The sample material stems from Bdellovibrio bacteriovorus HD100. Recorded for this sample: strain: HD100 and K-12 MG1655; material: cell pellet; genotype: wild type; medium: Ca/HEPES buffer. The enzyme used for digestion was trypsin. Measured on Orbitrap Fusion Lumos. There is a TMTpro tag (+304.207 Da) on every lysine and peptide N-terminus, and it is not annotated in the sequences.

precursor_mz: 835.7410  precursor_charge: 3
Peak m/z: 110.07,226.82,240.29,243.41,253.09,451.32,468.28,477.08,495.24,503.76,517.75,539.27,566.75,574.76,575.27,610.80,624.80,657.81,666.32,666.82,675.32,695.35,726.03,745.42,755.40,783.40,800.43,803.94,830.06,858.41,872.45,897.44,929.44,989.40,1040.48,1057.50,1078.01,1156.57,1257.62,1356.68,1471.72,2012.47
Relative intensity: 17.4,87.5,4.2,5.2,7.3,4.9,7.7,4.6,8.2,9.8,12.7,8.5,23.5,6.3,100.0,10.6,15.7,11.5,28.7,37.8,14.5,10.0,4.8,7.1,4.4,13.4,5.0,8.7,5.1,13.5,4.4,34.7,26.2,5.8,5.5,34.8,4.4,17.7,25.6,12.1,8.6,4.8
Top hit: YWENHDVTVQAYSSAQFR, 99%
Formula: C107[13C]7H162N28[15N]2O34; Theoretical neutral mass: 2504.2045 Da; Source protein: DNA binding HTH domain-containing protein (Bd1238, Q6MNL0); Order not shown by the fragments: W2-E3, S13-R18
Fragment matches: 110.07 = imm(H), 253.09 = int. HD, 468.28 = b1, 517.75 = b5 2+, 566.75 = b6-NH3 2+, 575.27 = b6 2+, 624.80 = b7 2+, 666.32 = b8-H2O 2+, 666.82 = b8-H2O 2+ 13C, 675.32 = b8 2+, 695.35 = y6, 755.40 = a3, 783.40 = b3, 830.06 = parent-NH3 3+, 858.41 = y7, 897.44 = b4, 929.44 = y8, 1040.48 = y9-NH3, 1057.50 = y9, 1156.57 = y10, 1257.62 = y11, 1356.68 = y12, 1471.72 = y13